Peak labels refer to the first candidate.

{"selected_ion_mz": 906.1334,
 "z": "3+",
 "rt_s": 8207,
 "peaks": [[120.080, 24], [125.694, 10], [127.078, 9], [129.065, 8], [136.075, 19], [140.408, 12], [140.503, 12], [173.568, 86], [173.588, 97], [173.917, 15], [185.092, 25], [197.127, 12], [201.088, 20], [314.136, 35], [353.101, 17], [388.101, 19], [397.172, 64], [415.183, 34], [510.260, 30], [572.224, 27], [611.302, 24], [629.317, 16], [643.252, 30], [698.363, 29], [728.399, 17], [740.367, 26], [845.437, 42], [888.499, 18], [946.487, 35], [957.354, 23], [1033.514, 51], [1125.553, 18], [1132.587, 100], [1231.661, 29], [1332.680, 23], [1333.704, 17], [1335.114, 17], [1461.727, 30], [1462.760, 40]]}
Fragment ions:
120.080,F immonium
129.065,int. AG
185.092,b2
201.088,int. AE
314.136,b3
397.172,b4-H2O
415.183,b4
510.260,b5-H2O
611.302,b6-H2O
629.317,b6
698.363,y6
845.437,y7
946.487,y8
1033.514,y9
1132.587,y10
1231.661,y11
1332.680,y12
1461.727,y13
Proposed peptide: [Acetyl]-AAETLTELEAAIETVVSTFFTFAGR (prob. 0.99)
Modifications: acetylation on the N-terminus | Precursor error: +5.2 ppm | Intensity explained: 53% | Taxon: Mus musculus | Precursor neutral mass: 2715.378 Da | Residues whose order the peaks leave open: A1-A2, L5-T6, E7-I12, F20-R25

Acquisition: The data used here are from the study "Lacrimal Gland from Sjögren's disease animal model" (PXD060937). Organism(s): Mus musculus. Recorded for this sample: material: lacrimal gland; strain: NOR/LtJ (NOD-derived); health: Sjögren's disease model (dry eye); time: 38 weeks of age; extract: urea lysate, S-Trap tryptic digest. Proteolysis: trypsin. Spectra were acquired by HCD fragmentation; the instrument was Orbitrap Fusion ETD.